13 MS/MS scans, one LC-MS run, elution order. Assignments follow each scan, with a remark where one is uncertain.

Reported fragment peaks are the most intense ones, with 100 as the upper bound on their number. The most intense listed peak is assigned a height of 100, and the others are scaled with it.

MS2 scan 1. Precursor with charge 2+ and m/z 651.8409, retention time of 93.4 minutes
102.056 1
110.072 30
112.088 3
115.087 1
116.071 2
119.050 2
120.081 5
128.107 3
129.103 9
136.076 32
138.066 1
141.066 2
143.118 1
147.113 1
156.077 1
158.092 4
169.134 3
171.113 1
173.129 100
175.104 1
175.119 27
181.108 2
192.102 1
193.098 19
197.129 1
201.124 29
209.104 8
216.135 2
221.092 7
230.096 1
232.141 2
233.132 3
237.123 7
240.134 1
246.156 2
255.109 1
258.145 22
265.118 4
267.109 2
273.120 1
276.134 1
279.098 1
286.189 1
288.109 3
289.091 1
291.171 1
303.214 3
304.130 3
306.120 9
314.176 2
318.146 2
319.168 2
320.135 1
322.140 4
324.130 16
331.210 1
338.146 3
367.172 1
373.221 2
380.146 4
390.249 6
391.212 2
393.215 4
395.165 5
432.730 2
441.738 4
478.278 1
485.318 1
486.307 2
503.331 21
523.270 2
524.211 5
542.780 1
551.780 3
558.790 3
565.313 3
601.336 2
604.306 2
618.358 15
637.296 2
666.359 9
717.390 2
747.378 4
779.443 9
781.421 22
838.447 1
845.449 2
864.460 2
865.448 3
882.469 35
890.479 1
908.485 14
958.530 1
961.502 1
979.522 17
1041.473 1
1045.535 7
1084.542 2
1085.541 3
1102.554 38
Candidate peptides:
1. SLGGGM(ox)PISGVVGR - highly likely
Matched intensity: 29%; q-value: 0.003; Neutral mass: 1301.667 Da
Fragment annotation:
175.119 → y1+
232.141 → y2+
331.210 → y3+
201.124 → b2+
258.145 → b3+
158.092 → y1-NH3+
1085.541 → y12-NH3+
542.780 → y12-H2O++
240.134 → b3-H2O+
173.129 → a2+
112.088 → immonium R-NH3
Probable co-eluting peptide: GEHAEITSFVGR [z=2] - b3+ 324.130, b4+ 395.165, y4+ 478.278, b5+ 524.211, y5+ 565.313, b6+ 637.296, y6+ 666.359, y7+ 779.443, y8+ 908.485, y9+ 979.522

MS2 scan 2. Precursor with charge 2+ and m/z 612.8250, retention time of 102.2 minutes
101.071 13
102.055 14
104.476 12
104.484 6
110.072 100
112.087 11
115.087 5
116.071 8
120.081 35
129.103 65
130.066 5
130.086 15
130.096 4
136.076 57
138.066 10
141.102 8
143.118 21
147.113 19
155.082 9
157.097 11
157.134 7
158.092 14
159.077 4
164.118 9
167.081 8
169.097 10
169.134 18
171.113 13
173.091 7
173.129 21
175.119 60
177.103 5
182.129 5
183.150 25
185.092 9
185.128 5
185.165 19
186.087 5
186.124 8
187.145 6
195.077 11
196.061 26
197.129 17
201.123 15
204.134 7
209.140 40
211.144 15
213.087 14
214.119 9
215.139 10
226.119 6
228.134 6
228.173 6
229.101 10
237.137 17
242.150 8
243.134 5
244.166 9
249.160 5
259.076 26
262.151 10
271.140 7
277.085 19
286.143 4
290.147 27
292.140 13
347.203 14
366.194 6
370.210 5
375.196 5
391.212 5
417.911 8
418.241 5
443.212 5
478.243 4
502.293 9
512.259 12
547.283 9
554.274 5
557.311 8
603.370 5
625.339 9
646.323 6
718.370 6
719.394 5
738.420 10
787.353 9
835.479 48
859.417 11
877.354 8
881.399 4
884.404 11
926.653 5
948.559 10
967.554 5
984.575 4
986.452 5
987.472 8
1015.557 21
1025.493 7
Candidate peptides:
1. EM(ox)LPLLHAER - almost certain
Matched intensity: 27%; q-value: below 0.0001; Neutral mass: 1223.635 Da
Fragment annotation:
175.119 → y1+
375.196 → y3+
512.259 → y4+
625.339 → y5+
738.420 → y6+
835.479 → y7+
418.241 → y7++
948.559 → y8+
277.085 → b2+
158.092 → y1-NH3+
213.087 → b2-CH4SO+
259.076 → b2-H2O+
102.055 → a1+
110.072 → immonium H
112.087 → immonium R-NH3

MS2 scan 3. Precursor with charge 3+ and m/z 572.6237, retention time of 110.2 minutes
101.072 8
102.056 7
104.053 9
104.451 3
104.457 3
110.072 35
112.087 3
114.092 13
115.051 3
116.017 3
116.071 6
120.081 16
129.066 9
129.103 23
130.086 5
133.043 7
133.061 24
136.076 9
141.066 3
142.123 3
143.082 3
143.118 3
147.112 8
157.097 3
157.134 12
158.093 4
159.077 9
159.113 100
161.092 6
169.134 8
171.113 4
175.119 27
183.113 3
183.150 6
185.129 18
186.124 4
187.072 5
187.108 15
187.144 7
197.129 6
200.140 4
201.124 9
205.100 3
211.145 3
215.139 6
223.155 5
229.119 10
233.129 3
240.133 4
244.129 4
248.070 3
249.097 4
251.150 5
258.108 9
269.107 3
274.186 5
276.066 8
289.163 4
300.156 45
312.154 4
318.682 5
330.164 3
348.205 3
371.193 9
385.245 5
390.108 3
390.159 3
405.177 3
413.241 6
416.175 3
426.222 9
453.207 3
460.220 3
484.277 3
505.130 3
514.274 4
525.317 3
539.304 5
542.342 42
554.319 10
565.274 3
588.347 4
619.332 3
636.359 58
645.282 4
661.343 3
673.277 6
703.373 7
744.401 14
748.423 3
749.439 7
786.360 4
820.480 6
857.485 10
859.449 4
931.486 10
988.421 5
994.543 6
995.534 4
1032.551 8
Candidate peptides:
1. SVGAEFMHISDPAAKR - highly likely
Matched intensity: 36%; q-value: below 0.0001; Neutral mass: 1714.849 Da
Fragment annotation:
175.119 → y1+
542.342 → y5+
744.401 → y7+
857.485 → y8+
994.543 → y9+
187.108 → b2+
244.129 → b3+
158.093 → y1-NH3+
525.317 → y5-NH3+
159.113 → a2+
240.133 → int PAA
258.108 → int GAE
405.177 → int GAEF
416.175 → int FMH
453.207 → int HISD
102.056 → immonium E
104.053 → immonium M
110.072 → immonium H
112.087 → immonium R-NH3
120.081 → immonium F
Probable co-eluting peptide: DC(cam)NDC(cam)TMAIPLHNR [z=3] - b2+ 276.066, y2+ 289.163, b3+ 390.108, y3+ 426.222, y4+ 539.304, y5+ 636.359, y6+ 749.439, y7+ 820.480

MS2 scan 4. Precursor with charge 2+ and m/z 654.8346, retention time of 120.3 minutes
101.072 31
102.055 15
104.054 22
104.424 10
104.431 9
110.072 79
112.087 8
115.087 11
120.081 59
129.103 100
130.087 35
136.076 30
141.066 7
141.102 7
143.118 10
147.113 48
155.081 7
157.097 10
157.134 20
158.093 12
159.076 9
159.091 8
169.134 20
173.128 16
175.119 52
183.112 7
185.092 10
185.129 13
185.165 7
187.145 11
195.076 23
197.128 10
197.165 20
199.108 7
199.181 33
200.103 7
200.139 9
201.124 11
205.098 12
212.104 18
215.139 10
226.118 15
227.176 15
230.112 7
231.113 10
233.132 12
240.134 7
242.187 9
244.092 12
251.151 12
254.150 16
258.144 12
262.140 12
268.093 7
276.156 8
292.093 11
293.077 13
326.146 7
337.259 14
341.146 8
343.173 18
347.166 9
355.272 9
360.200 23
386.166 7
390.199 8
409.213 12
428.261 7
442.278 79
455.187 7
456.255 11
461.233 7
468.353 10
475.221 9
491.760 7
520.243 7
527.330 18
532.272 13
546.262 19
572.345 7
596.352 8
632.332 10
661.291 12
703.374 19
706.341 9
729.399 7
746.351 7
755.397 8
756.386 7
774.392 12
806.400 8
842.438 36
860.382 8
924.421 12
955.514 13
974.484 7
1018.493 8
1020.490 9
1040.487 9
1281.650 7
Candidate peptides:
1. IITM(ox)MAGAESIR - about even
2. IITMM(ox)AGAESIR - about even
Neutral mass: 1307.655 Da
Fragment annotation for the first candidate:
175.119 → y1+
632.332 → y6+
703.374 → y7+
227.176 → b2+
158.093 → y1-NH3+
1018.493 → y10-CH4SO+
199.181 → a2+
102.055 → immonium E
104.054 → immonium M
112.087 → immonium R-NH3
Probable co-eluting peptide: NPDQNIADLHAQIAANEK [z=3] - y1+ 147.113, b2+ 212.104, y2+ 276.156, y3+ 390.199, b4+ 455.187, y4+ 461.233, y5+ 532.272

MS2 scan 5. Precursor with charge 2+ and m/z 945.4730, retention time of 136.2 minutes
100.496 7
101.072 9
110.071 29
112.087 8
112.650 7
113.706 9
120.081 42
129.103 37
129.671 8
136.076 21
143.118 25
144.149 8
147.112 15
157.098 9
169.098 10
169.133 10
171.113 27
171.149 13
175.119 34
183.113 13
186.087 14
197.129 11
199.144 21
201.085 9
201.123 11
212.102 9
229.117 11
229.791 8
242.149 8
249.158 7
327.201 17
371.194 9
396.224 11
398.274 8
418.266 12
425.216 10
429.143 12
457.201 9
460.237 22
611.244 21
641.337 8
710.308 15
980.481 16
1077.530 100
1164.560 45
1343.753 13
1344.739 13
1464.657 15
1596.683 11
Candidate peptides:
1. GIVGVDNASPPGSAGSVSYR - highly likely
Matched intensity: 41%; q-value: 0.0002; Neutral mass: 1888.931 Da
Fragment annotation:
175.119 → y1+
425.216 → y3+
980.481 → y10+
1077.530 → y11+
1164.560 → y12+
1464.657 → y15+
171.113 → b2+
327.201 → b4+
143.118 → a2+
371.194 → int VGVD
457.201 → int PGSAGS
112.087 → immonium R-NH3
136.076 → immonium Y

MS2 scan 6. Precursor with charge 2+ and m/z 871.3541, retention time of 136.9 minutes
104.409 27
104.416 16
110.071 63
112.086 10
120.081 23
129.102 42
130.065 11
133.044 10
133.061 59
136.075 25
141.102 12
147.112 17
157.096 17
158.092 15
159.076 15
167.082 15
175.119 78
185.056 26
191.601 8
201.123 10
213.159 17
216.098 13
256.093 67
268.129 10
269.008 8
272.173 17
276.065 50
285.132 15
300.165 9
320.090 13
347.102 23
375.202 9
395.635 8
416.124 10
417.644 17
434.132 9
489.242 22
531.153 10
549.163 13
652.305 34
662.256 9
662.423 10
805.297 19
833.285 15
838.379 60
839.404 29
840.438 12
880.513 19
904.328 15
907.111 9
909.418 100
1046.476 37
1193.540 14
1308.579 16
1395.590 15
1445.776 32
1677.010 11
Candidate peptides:
1. DC(cam)ASDFHAWYNAER - almost certain
Matched intensity: 56%; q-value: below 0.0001; Neutral mass: 1740.694 Da
Fragment annotation:
175.119 → y1+
375.202 → y3+
489.242 → y4+
652.305 → y5+
838.379 → y6+
909.418 → y7+
1046.476 → y8+
1193.540 → y9+
1308.579 → y10+
1395.590 → y11+
276.065 → b2+
347.102 → b3+
434.132 → b4+
549.163 → b5+
833.285 → b7+
904.328 → b8+
158.092 → y1-NH3+
416.124 → b4-H2O+
531.153 → b5-H2O+
805.297 → a7+
159.076 → int AS
285.132 → int FH
110.071 → immonium H
112.086 → immonium R-NH3
120.081 → immonium F
133.044 → immonium C(cam)
136.075 → immonium Y

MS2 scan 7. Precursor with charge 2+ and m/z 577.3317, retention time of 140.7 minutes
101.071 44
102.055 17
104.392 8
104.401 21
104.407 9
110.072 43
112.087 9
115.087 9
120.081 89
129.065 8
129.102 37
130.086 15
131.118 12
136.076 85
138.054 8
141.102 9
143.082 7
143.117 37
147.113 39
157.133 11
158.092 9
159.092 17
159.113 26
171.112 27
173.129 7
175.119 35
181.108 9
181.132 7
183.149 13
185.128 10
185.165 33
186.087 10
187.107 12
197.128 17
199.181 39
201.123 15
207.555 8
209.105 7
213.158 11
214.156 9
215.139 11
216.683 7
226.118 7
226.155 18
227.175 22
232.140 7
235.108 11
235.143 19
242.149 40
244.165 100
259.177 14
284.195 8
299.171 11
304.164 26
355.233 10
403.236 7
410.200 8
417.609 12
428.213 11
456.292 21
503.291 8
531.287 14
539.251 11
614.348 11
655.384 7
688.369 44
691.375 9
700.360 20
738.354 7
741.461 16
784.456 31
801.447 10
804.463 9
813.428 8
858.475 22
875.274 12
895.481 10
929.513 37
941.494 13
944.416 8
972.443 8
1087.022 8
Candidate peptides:
1. AGLQGLEAGIPK - almost certain
Matched intensity: 27%; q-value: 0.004; Neutral mass: 1152.649 Da
Fragment annotation:
147.113 → y1+
244.165 → y2+
614.348 → y6+
784.456 → y8+
129.065 → b2+
242.149 → b3+
129.102 → y1-H2O+
130.086 → y1-NH3+
226.155 → y2-H2O+
895.481 → y9-NH3+
410.200 → b5-NH3+
101.071 → a2+
214.156 → a3+
299.171 → int GLQ
428.213 → int QGLE
102.055 → immonium E

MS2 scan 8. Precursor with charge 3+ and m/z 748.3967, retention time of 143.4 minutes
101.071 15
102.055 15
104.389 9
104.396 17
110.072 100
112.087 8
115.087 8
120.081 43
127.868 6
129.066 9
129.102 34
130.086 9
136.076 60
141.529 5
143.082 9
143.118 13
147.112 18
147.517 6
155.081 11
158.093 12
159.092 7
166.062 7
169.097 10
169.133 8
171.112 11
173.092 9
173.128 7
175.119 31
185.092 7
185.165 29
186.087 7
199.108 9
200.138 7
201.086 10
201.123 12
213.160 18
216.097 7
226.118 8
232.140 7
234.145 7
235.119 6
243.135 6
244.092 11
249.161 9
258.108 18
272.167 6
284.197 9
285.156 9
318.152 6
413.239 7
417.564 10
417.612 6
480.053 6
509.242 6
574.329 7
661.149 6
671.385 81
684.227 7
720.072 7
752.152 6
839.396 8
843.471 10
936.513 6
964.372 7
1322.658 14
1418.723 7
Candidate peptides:
1. IVAEIAHSDTGIDIHPGATIGR - highly likely
Matched intensity: 38%; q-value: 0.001; Neutral mass: 2242.168 Da
Fragment annotation:
175.119 → y1+
232.140 → y2+
574.329 → y6+
671.385 → y7+
213.160 → b2+
284.197 → b3+
413.239 → b4+
1322.658 → b13+
158.093 → y1-NH3+
185.165 → a2+
226.118 → int PGA
102.055 → immonium E
110.072 → immonium H
112.087 → immonium R-NH3

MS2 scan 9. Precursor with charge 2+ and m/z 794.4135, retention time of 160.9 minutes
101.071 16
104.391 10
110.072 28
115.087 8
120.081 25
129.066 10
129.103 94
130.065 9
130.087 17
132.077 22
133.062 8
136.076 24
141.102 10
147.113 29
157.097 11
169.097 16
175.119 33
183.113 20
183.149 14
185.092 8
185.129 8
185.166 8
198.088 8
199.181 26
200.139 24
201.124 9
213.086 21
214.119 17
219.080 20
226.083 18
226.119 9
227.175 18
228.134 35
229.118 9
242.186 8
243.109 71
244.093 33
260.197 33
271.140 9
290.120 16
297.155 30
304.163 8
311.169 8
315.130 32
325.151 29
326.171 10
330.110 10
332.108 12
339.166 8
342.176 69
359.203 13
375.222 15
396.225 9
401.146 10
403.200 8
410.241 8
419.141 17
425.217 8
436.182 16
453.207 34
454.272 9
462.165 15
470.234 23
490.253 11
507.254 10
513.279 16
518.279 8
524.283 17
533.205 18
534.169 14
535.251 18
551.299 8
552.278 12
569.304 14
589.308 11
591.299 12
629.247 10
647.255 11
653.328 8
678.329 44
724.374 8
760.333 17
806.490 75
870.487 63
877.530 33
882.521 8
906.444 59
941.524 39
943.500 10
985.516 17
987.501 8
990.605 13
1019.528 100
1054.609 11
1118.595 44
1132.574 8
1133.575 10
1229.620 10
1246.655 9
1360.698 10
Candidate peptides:
1. AGVNQVLIDSTDDLK - almost certain
Matched intensity: 40%; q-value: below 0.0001; Neutral mass: 1586.812 Da
Fragment annotation:
147.113 → y1+
260.197 → y2+
375.222 → y3+
490.253 → y4+
591.299 → y5+
678.329 → y6+
906.444 → y8+
1019.528 → y9+
1118.595 → y10+
1246.655 → y11+
1360.698 → y12+
129.066 → b2+
228.134 → b3+
342.176 → b4+
470.234 → b5+
569.304 → b6+
129.103 → y1-H2O+
130.087 → y1-NH3+
242.186 → y2-H2O+
1229.620 → y11-NH3+
325.151 → b4-NH3+
453.207 → b5-NH3+
551.299 → b6-H2O+
552.278 → b6-NH3+
101.071 → a2+
200.139 → a3+
271.140 → int GVN
332.108 → int TDD
419.141 → int DSTD

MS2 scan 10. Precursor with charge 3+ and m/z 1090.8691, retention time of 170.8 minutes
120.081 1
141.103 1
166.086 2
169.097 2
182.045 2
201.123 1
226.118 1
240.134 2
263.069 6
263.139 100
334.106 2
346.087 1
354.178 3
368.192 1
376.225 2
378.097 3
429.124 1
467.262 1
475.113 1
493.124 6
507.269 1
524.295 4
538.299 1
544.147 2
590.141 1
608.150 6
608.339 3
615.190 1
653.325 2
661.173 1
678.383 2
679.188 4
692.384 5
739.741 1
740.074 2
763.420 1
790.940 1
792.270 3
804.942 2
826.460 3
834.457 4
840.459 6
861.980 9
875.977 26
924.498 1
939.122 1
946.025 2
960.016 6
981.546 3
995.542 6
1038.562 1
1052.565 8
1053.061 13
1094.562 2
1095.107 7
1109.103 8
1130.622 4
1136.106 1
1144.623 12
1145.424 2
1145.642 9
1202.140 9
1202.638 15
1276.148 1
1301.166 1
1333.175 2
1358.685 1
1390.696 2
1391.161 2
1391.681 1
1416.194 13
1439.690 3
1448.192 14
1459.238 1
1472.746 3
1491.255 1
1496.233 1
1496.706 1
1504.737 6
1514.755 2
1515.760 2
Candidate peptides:
1. APAQRPAAAPQRPAPQAAPAANLADM(ox)DDDIPF - almost certain
Matched intensity: 74%; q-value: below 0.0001; Neutral mass: 3269.585 Da
Fragment annotation:
166.086 → y1+
263.139 → y2+
376.225 → y3+
169.097 → b2+
240.134 → b3+
368.192 → b4+
524.295 → b5+
692.384 → b7+
763.420 → b8+
834.457 → b9+
608.339 → b12++
804.942 → b16++
840.459 → b17++
875.977 → b18++
924.498 → b19++
960.016 → b20++
995.542 → b21++
1052.565 → b22++
1109.103 → b23++
1144.623 → b24++
1202.140 → b25++
1333.175 → b27++
1448.192 → b29++
1504.737 → b30++
507.269 → b5-NH3+
1136.106 → b24-NH3++
1439.690 → b29-NH3++
1496.233 → b30-NH3++
141.103 → a2+
226.118 → int PQ
263.069 → int DM(ox)
334.106 → int ADM(ox)
346.087 → int DDD
354.178 → int PAAN
378.097 → int DM(ox)D
467.262 → int PAANL
493.124 → int DM(ox)DD
538.299 → int PAANLA
120.081 → immonium F
1053.061 → b22++ iso1
1202.638 → b25++ iso1

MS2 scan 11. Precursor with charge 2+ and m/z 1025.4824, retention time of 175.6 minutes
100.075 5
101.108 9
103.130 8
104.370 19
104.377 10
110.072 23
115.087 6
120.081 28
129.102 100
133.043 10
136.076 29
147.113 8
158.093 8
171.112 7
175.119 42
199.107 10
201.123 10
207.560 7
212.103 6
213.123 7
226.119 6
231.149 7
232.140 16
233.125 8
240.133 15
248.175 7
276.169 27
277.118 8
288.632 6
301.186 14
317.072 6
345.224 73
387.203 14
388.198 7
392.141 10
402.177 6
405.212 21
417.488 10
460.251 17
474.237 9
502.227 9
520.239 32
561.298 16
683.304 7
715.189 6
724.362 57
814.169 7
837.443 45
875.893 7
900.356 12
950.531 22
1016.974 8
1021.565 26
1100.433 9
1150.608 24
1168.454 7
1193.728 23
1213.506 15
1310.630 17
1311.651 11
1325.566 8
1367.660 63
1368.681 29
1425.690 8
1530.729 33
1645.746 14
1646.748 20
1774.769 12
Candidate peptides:
1. KFEDYGC(cam)EAIIYTDIGR - almost certain
Matched intensity: 64%; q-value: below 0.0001; Neutral mass: 2048.950 Da
Fragment annotation:
175.119 → y1+
232.140 → y2+
345.224 → y3+
460.251 → y4+
561.298 → y5+
724.362 → y6+
837.443 → y7+
950.531 → y8+
1021.565 → y9+
1150.608 → y10+
1310.630 → y11+
1367.660 → y12+
1530.729 → y13+
1645.746 → y14+
276.169 → b2+
405.212 → b3+
520.239 → b4+
683.304 → b5+
900.356 → b7+
1100.433 → b9+
1213.506 → b10+
158.093 → y1-NH3+
387.203 → b3-H2O+
502.227 → b4-H2O+
101.108 → a1+
248.175 → a2+
1016.974 → precursor-NH3++
171.112 → int IG
277.118 → int FE
392.141 → int FED
120.081 → immonium F
133.043 → immonium C(cam)
136.076 → immonium Y
1646.748 → y14+ iso1

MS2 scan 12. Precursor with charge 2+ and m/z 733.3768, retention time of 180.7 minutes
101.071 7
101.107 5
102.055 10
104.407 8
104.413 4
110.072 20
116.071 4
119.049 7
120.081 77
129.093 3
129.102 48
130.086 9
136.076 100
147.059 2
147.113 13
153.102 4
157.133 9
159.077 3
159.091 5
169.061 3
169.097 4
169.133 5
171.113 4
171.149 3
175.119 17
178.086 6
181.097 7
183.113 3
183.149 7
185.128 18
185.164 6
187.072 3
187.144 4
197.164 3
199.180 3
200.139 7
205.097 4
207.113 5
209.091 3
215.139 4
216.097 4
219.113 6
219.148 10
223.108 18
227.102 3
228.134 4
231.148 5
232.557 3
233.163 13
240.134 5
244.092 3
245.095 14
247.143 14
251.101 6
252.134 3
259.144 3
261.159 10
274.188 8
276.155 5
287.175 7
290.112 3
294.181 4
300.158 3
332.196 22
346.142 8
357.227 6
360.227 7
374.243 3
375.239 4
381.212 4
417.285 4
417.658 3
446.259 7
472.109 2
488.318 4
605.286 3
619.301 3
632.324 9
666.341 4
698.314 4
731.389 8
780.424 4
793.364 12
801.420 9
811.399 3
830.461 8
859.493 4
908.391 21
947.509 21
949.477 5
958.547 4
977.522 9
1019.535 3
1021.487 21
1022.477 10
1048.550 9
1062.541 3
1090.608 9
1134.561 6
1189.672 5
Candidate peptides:
1. LAFLLDSSESEVR - almost certain
Matched intensity: 27%; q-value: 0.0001; Neutral mass: 1464.739 Da
Fragment annotation:
175.119 → y1+
274.188 → y2+
619.301 → y5+
793.364 → y7+
908.391 → y8+
1021.487 → y9+
1134.561 → y10+
185.128 → b2+
332.196 → b3+
632.324 → y11-H2O++
157.133 → a2+
374.243 → int FLL
102.055 → immonium E
120.081 → immonium F

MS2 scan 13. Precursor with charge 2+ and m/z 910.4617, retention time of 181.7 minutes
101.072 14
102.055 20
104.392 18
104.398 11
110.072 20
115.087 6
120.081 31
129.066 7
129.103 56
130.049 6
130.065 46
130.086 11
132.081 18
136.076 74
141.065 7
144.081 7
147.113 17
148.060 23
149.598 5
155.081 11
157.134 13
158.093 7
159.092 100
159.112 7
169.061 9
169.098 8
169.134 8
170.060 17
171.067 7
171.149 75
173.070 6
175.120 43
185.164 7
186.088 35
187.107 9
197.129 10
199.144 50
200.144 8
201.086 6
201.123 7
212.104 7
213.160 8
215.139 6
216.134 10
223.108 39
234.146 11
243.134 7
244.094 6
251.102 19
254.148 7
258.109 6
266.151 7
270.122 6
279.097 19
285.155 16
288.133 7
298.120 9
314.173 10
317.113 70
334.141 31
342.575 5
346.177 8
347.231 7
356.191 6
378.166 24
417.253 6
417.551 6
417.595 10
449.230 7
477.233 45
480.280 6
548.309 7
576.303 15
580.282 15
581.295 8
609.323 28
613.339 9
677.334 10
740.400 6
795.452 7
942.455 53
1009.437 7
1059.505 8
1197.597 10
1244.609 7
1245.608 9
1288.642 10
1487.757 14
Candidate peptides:
1. VVYDVSSKPPATIEWE - highly likely
Matched intensity: 39%; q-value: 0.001; Neutral mass: 1818.909 Da
Fragment annotation:
148.060 → y1+
334.141 → y2+
942.455 → y8+
1244.609 → y11+
199.144 → b2+
477.233 → b4+
576.303 → b5+
130.049 → y1-H2O+
171.149 → a2+
548.309 → a5+
266.151 → int PPA
378.166 → int VYD
480.280 → int PPATI
609.323 → int PPATIE
102.055 → immonium E
136.076 → immonium Y
159.092 → immonium W
1245.608 → y11+ iso1

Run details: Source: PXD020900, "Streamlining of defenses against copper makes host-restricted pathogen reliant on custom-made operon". This one is from Bordetella bronchiseptica. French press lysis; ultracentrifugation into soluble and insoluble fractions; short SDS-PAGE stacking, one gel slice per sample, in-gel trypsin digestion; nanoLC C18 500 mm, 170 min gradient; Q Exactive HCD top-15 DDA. Conditions of this sample: material: cells; medium: Stainer-Scholte medium. The proteins had been digested by trypsin. MS used: Q Exactive.